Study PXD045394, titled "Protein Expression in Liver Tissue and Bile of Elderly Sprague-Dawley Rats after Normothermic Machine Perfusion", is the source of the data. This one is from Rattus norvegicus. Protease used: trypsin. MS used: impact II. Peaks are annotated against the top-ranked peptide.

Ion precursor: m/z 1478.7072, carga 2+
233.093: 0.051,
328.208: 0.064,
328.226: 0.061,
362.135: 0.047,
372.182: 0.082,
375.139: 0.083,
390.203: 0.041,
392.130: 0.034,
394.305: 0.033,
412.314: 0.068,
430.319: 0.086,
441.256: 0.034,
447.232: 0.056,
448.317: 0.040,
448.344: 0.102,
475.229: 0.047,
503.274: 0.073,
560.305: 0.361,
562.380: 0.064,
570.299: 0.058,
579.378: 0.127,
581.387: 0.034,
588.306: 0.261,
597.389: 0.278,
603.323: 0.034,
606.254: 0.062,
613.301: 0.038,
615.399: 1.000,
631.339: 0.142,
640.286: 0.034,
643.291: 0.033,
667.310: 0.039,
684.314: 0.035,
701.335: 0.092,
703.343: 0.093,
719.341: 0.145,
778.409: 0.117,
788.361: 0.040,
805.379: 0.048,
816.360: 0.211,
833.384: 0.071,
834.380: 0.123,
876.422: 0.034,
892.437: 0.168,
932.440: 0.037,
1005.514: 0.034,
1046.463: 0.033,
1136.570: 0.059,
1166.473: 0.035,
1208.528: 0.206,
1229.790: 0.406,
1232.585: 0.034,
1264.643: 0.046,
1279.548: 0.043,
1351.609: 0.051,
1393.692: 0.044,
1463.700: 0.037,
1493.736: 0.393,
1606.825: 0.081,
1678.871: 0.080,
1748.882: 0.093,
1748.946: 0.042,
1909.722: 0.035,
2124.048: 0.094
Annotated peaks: y3 +QDK at 390.203, y4 +L at 503.274, y5 +G at 560.305, y6 +A at 631.339, y7 +F at 778.409, y8 +N at 892.437, y10 +ML at 1136.570, y11 +Q at 1264.643, y13 +TQ at 1493.736, y14 +I at 1606.825, y16 +AA at 1748.882, y19 +PDY at 2124.048, b3 +LLT at 328.226, b5 +ME at 588.306, b6 +M at 719.341, b7 +N at 833.384, b10 +PDY at 1208.528, b11 +A at 1279.548, b13 +AI at 1463.700, y3-H2O at 372.182, b4-H2O at 441.256, b5-H2O at 570.299, b6-H2O at 701.335, b7-NH3 at 816.360, TM internal at 233.093, TME internal at 362.135, MEM internal at 392.130
First choice: LLTMEMNPDYAAITQQMLNFAGLQDK, probability 99%
Modifications: none
Chemical formula: C129H206N32O41S3
Monoisotopic mass: 2955.4180 Da
Precursor mass error: -6.2 ppm
Bond coverage: 16 of 25
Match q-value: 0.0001
Source protein: Catechol O-methyltransferase (Comt, P22734)
Observed mass: 2955.400 Da
Order taken from the database: L1-T3, M4-E5, P8-Y10, T14-Q15, M17-L18, Q24-K26